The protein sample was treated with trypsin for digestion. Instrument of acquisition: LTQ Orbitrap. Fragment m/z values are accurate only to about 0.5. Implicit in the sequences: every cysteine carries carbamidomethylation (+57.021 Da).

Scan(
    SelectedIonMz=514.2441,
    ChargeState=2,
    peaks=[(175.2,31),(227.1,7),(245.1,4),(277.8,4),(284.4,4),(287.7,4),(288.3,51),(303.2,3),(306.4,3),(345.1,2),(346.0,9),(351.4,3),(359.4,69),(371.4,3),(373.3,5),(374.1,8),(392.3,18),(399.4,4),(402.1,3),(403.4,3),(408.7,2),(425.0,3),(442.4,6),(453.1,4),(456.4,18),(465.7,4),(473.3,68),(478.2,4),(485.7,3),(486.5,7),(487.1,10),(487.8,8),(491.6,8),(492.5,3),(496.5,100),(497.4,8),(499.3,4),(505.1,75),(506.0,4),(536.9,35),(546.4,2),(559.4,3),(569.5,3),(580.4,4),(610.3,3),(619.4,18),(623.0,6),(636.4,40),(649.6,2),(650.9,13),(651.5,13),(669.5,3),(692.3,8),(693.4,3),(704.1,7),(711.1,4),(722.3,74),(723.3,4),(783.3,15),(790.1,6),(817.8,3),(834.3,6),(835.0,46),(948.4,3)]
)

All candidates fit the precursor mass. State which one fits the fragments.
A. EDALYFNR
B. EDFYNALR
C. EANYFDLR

B

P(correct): 0.99
Fragment matches:
  505.1 precursor-H2O 2+
  722.3 b6-H2O
  359.4 y3
  473.3 y4
  288.3 y2
  636.4 y5
  175.2 y1
  619.4 y5-NH3
  456.4 y4-NH3
  392.3 b3
  783.3 y6
  651.5 b5-H2O
  374.1 b3-H2O
  227.1 b2-H2O
  245.1 b2
  669.5 b5